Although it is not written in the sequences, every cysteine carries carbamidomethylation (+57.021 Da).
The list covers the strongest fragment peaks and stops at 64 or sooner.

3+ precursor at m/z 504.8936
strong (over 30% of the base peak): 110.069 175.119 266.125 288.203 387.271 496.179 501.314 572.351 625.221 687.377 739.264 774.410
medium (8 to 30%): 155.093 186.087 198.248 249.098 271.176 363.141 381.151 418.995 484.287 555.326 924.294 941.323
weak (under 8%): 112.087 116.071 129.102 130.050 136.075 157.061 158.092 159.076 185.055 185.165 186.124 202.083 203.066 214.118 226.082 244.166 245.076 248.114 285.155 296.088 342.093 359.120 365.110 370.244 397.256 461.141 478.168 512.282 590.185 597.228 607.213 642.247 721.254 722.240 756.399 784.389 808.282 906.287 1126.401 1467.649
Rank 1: HQDDENSDANVIR
Assignment confidence: confident
Competing matches: nothing close
Modified residues: none
Calculated mass: 1511.6601 Da
Intensity explained: 88%
Bond coverage: 11 of 12
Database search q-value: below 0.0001
Source protein: Coatomer subunit beta (A0A3Q0KKR9)
Location: 1023-1035
Precursor neutral mass: 1511.659 Da
Order not fixed by the main ion series: H1-Q2
What each peak is: 175.119 y1, 288.203 y2, 387.271 y3, 501.314 y4, 572.351 y5, 687.377 y6, 774.410 y7, 266.125 b2, 381.151 b3, 496.179 b4, 625.221 b5, 739.264 b6, 941.323 b8, 1126.401 b10, 158.092 y1-17, 271.176 y2-17, 370.244 y3-17, 484.287 y4-17, 555.326 y5-17, 756.399 y7-18, 248.114 b2-18, 249.098 b2-17, 363.141 b3-18, 478.168 b4-18, 607.213 b5-18, 721.254 b6-18, 722.240 b6-17, 808.282 b7-18, 924.294 b8-17, 597.228 a5, 185.055 internal-SD-18, 186.087 internal-AN, 186.124 internal-NV-28, 202.083 internal-NS, 203.066 internal-SD, 214.118 internal-NV, 245.076 internal-DE, 285.155 internal-ANV, 359.120 internal-QDD, 110.069 imm(H), 112.087 imm(R-17)

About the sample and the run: The sample under study is from Schistosoma mansoni. Proteolytic enzyme: trypsin.